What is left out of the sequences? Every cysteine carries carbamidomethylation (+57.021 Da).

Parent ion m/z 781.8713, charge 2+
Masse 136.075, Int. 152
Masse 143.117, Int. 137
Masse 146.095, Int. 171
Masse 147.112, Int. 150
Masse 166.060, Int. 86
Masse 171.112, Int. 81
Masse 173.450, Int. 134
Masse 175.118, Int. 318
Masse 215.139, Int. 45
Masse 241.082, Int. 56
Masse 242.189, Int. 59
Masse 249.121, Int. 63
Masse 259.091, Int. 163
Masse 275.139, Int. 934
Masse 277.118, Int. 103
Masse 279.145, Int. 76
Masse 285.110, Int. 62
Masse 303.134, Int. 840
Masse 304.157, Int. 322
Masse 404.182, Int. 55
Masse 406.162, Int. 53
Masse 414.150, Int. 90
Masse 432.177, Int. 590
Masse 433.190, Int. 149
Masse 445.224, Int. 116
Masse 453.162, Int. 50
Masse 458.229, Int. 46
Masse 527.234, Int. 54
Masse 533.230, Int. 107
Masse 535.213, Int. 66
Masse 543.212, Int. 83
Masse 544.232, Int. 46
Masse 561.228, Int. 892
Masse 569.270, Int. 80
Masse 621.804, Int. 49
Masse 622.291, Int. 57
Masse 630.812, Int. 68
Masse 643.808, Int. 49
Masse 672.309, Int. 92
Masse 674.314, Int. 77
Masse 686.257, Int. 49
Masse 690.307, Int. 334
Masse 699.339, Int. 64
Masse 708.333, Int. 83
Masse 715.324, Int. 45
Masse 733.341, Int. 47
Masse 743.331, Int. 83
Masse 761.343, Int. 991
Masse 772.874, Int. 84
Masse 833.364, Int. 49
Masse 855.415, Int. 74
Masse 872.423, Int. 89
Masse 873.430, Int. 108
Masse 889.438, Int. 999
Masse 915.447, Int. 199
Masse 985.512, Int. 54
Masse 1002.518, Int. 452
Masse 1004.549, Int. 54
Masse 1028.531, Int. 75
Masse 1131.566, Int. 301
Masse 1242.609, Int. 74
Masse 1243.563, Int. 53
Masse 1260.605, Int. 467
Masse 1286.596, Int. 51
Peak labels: y1 +R 175.118; y2 +E 304.157; y5 +EQE 690.307; y6 +A 761.343; y7 +K 889.438; y7++ 445.224; y8 +I 1002.518; y9 +E 1131.566; y10 +E 1260.605; y10++ 630.812; b2 +(+26.02)-FE 303.134; b3 +E 432.177; b4 +E 561.228; b5 +I 674.314; b7 +KA 873.430; y4-NH3 544.232; y6-H2O 743.331; y7-NH3 872.423; y8-NH3 985.512; y10-H2O 1242.609; y10-NH3 1243.563; y10-H2O++ 621.804; y10-NH3++ 622.291; b4-H2O 543.212; b7-H2O 855.415; a1 146.095; a2 275.139; a3 404.182; parent-H2O++ 772.874; int. EE-H2O 241.082; int. IK 242.189; int. EE 259.091
Rank 1: (+26.02)-FEEEIKAEQEER
Posterior probability: 0.75
Alternative assignments: none
Observed mass: 1561.728 Da

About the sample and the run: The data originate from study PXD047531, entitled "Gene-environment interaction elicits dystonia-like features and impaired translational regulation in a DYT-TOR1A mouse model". Taxon: Mus musculus. The proteins underwent trypsin digestion. Acquired on Orbitrap Fusion with HCD.